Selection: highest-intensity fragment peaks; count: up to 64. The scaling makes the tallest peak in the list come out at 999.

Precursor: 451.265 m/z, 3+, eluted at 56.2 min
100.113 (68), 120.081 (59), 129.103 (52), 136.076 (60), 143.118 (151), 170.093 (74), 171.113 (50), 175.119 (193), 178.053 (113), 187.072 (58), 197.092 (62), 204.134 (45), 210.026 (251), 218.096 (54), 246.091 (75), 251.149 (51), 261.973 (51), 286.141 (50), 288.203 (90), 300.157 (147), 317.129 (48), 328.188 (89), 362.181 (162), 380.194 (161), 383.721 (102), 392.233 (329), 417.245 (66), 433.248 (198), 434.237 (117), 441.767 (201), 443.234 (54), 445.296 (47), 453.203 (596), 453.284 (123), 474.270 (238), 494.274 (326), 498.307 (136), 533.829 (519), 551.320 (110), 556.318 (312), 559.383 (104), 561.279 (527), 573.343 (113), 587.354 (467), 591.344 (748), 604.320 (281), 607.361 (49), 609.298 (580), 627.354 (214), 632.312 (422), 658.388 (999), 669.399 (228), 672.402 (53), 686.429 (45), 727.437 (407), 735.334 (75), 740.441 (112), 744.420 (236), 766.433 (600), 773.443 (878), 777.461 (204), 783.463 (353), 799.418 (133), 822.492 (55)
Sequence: AVDALVPIGRGQR
P(correct): 0.99
Next best: n/a
Mods: none; Share of listed intensity explained: 27%; Bonds covered: 6 of 12; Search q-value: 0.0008; Residues the ladder does not order: A1-V2, P7-Q12
Annotation: a2 143.118; b2 171.113; y1 175.119; b3 286.141; internal DAL 300.157; y7-NH3++ 383.721; y7++ 392.233; y8++ 441.767; y9++ 498.307; y10++ 533.829; b6-H2O 551.320; y11++ 591.344; y7-NH3 766.433; y7 783.463

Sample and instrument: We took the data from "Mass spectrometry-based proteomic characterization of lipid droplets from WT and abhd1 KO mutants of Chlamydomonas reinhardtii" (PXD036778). In terms of species, the sample is from Chlamydomonas reinhardtii. Recorded for this sample: material: isolated lipid droplets; treatment: nitrogen starvation; genotype: abhd1-1 knockout. The sample was digested using trypsin. MS used: Q Exactive HF.